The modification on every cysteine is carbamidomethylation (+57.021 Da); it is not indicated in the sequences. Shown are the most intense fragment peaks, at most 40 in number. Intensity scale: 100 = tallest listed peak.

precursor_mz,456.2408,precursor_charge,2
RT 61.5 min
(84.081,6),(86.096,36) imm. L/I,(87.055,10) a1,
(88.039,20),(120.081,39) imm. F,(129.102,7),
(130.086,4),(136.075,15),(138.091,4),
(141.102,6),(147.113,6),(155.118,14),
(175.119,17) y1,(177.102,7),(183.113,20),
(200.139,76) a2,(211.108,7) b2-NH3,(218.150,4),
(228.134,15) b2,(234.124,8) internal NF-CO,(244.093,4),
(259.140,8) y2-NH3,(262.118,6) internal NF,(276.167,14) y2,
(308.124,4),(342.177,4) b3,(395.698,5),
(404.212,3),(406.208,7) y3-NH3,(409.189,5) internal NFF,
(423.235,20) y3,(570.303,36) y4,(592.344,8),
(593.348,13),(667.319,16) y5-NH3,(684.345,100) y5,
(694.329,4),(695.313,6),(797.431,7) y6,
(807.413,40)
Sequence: NLNFFTR
P(correct): 0.99
Mods: none; Calculated mass: 910.4661 Da; Error: +1.0 ppm; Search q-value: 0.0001; From protein: Uncharacterized protein (KIW84_076220, A0A9D4VXI3); Order not shown by the fragments: none

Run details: organism=Lathyrus oleraceus. Digestion enzyme: trypsin. Instrument = Orbitrap Eclipse.